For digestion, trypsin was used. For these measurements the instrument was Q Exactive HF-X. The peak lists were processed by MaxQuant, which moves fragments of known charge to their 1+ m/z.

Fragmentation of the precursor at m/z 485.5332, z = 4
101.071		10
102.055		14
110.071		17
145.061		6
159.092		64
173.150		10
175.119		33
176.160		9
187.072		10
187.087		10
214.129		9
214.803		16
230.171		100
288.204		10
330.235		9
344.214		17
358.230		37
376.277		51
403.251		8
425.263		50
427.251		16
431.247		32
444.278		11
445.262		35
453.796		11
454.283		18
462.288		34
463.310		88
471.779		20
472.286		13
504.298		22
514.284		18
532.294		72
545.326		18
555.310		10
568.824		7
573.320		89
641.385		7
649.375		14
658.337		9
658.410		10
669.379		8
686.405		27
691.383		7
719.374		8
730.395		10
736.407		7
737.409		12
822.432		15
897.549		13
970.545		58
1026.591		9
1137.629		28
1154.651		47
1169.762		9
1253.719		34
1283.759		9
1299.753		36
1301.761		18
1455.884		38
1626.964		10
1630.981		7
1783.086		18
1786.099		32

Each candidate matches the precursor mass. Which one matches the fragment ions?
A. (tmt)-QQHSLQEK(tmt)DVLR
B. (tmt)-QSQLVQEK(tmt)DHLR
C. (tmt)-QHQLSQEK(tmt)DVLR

Option B. Matched b and y ions stand at 3 for A, 11 for B and 3 for C.

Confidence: very strong, 99%
Assignments: imm(Q) at 101.071, imm(E) at 102.055, imm(H) at 110.071, y1 at 175.119, cleaved tag at 230.171, y2 at 288.204, a1 at 330.235, b1 at 358.230, y3 at 425.263, b2-H2O at 427.251, b2 at 445.262, a3 at 545.326, b3-H2O at 555.310, y7-H2O++ at 568.824, b3 at 573.320, a4 at 658.410, b4-NH3 at 669.379, b4 at 686.405, internal QEK(tmt)D at 730.395, y5 at 897.549, y6 at 1026.591, y7-NH3 at 1137.629, y7 at 1154.651, y8 at 1253.719